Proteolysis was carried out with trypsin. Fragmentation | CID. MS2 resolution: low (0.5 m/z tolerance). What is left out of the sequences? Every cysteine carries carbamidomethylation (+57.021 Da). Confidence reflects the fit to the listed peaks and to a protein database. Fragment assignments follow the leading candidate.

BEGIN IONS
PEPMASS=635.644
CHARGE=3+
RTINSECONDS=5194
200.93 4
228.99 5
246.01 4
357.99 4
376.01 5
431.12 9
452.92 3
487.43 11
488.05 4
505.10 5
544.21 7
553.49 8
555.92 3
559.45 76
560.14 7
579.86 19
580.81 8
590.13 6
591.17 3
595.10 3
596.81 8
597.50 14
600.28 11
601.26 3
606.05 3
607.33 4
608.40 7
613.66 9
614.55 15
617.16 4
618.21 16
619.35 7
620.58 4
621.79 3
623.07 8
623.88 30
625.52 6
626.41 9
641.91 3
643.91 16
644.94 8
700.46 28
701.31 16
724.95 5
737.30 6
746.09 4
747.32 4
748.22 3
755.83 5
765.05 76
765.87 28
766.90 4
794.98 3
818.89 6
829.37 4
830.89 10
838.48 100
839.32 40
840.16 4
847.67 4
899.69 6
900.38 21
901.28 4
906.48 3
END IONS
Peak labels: y2 +AR 246.01; y7²⁺ 431.12; y11²⁺ 643.91; y12²⁺ +L 700.46; y13²⁺ +E 765.05; y14²⁺ +M[Oxidation] 838.48; y14³⁺ 559.45; b3 +DLM[Oxidation] 376.01; b4 +E 505.10; b5 +L 618.21; b5-H2O 600.28; b11-H2O²⁺ 614.55; y10²⁺ or b10²⁺ 579.86; b5-H2O 13C 601.26; b5 13C 619.35
Proposed peptide: DLM[Oxidation]ELQALIDSHFEAR selected as M+1 [fairly high]
PTMs: oxidation on M3
Elemental formula: C82H130N22O28S
Calculated monoisotopic mass: 1902.9146 Da
Explained intensity: 51%
Precursor neutral mass: 1903.910 Da (M+1 peak)
Order taken from the database: D1-L2, Q6-I9, D10-E14, A15-R16